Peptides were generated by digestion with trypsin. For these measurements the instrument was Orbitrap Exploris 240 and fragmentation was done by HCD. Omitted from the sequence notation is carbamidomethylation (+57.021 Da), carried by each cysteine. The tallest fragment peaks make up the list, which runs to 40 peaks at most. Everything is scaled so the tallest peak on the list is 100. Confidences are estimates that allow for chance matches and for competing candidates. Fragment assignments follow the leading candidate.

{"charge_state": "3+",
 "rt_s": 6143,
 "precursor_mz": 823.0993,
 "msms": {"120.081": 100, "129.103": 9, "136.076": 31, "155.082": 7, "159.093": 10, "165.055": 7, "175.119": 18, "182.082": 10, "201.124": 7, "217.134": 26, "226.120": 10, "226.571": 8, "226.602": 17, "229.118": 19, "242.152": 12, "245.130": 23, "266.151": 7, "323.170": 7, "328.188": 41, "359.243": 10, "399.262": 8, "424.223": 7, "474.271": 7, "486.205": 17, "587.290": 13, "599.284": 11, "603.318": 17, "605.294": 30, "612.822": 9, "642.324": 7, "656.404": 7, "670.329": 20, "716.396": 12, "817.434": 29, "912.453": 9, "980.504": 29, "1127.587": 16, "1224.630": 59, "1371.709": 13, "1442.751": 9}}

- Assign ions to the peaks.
  175.119 y1 +R | 359.243 y3 +AI | 474.271 y4 +D | 603.318 y5 +E | 716.396 y6 +L | 817.434 y7 +T | 980.504 y8 +Y | 1127.587 y9 +F | 1224.630 y10 +P | 612.822 y10++ | 1371.709 y11 +F | 1442.751 y12 +A | 229.118 b2 +LD | 328.188 b3 +V | 912.453 b9 | 201.124 a2 | 155.082 PG internal | 217.134 FP-CO internal | 226.120 PGA internal | 245.130 FP internal | 486.205 PGAME internal | 599.284 PGAMEL internal | 120.081 imm. F | 136.076 imm. Y

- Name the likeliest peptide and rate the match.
  LDVVPGAMELAFPFYTLEDAIR
Confidence: 0.99

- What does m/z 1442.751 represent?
  The annotation at m/z 1442.751 is y12, which stands for the last 12 residues (AFPFYTLEDAIR), charge 1+.

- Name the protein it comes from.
  Alternative NAD(P)H-ubiquinone oxidoreductase C1, chloroplastic/mitochondrial (NDC1, Q8GXR9), residues 206 to 227 (not unique: other genes encoding it, 1).